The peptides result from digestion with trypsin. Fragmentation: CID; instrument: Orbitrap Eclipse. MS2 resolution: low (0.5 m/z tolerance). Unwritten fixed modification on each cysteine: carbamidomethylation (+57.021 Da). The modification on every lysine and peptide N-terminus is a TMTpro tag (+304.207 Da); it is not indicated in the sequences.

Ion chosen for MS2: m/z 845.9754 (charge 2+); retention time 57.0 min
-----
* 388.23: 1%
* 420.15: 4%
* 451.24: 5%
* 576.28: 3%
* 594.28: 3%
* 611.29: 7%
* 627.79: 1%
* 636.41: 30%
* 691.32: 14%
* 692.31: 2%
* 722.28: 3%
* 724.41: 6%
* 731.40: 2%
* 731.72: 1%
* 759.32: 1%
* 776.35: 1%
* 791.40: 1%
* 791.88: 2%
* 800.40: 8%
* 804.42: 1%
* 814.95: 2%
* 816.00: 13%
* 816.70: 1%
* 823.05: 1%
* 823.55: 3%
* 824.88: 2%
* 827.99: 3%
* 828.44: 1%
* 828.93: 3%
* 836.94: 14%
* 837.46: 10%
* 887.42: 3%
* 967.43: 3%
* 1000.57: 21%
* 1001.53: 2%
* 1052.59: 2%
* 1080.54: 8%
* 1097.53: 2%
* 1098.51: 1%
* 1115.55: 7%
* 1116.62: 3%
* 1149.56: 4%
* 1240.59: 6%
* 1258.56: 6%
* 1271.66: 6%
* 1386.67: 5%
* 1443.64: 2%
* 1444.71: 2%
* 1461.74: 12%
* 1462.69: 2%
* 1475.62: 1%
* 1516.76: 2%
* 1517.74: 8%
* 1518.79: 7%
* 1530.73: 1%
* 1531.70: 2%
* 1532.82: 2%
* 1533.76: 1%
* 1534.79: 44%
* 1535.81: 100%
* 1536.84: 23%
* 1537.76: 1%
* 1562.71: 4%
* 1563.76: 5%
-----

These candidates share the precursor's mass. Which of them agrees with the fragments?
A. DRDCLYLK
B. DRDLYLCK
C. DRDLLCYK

Answer: B (DRDLYLCK). Matches among the b and y ions: 9 for A, 15 for B and 11 for C.

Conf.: confident
Peak assignments:
y1 451.24
y2 611.29
y3 724.41
y4 887.42
y5 1000.57
y6 1115.55
y7 1271.66
y7++ 636.41
b1 420.15
b2 576.28
b3 691.32
b4 804.42
b5 967.43
b6 1080.54
b7 1240.59
y2-NH3 594.28
y6-H2O 1097.53
a6 1052.59
precursor-H2O++ 836.94
b3 isotope 692.31
y5 isotope 1001.53
y6 isotope 1116.62